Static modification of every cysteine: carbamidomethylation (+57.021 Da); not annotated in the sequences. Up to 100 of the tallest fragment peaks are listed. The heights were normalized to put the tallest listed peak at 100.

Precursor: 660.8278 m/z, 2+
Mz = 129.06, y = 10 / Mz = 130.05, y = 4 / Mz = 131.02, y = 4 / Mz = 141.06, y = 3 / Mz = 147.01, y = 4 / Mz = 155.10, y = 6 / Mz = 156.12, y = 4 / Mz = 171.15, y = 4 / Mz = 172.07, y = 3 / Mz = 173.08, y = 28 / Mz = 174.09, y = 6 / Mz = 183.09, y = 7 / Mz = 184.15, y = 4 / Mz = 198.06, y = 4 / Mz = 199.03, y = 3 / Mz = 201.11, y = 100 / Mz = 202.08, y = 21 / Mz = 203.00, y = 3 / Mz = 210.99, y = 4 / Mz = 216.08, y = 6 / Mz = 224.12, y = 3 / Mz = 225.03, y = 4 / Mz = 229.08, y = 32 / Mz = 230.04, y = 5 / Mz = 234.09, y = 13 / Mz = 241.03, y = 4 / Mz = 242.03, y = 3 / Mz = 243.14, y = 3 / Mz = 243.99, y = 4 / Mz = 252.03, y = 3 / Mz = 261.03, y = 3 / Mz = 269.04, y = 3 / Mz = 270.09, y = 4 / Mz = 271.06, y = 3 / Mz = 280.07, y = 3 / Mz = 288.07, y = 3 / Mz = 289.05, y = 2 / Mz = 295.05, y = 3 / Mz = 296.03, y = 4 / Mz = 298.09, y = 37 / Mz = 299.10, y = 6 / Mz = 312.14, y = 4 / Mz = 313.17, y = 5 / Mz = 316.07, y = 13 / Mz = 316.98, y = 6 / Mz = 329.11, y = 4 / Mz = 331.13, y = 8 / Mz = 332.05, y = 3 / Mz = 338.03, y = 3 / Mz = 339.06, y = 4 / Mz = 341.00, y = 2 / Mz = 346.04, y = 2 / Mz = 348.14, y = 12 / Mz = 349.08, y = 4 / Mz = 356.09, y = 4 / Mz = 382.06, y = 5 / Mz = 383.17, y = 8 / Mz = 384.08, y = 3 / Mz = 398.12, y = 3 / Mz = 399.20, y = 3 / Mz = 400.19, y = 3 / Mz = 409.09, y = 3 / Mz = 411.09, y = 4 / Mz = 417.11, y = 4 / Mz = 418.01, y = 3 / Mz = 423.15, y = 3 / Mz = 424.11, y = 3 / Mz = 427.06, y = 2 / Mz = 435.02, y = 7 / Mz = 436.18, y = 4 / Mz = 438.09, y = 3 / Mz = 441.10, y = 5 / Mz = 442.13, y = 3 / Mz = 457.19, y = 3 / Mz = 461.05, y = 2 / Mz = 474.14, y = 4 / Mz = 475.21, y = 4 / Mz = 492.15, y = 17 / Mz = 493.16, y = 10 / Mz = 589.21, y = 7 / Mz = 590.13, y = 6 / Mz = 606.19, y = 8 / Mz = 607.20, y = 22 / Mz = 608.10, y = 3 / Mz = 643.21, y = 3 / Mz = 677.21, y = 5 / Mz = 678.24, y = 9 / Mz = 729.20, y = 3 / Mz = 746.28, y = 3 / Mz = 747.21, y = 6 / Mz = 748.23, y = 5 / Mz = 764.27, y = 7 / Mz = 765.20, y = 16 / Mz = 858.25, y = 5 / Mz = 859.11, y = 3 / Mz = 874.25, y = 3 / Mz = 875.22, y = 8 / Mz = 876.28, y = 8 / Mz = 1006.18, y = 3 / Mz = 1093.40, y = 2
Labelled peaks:
147.01,y1
234.09,y2
348.14,y3
492.15,y5
606.19,y6
677.21,y7
764.27,y8
229.08,b2
316.07,b3
129.06,y1-H2O
216.08,y2-H2O
331.13,y3-NH3
417.11,y4-H2O
474.14,y5-H2O
589.21,y6-NH3
746.28,y8-H2O
747.21,y8-NH3
210.99,b2-H2O
298.09,b3-H2O
411.09,b4-H2O
201.11,a2
288.07,a3
Matches:
1. DLSLQSANGSNSK [99%]
Chemical formula: C52H89N17O23; Monoisotopic mass: 1319.6317 Da; Cleavages seen: 9 of 12; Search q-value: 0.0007; Precursor neutral mass: 1319.641 Da; Residues whose order the peaks leave open: D1-L2, L4-Q5, G9-S10

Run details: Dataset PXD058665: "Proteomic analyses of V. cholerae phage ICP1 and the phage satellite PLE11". Species listed for the study: Vibrio cholerae O1 biovar El Tor str. N16961 and Vibrio phage ICP1_2006_E. Experimental condition: strain: ICP1_2006_Dha_E deltaCRISPR deltacas2-3; material: purified ICP1 virions; genotype: PLE-negative host; treatment: infection with ICP1_2006_Dha_E deltaCRISPR deltacas2-3 at MOI 2.5. Proteins were cut into peptides with trypsin. Data were collected with HCD fragmentation on Orbitrap Fusion Lumos. Fragment tolerance: 0.5 m/z.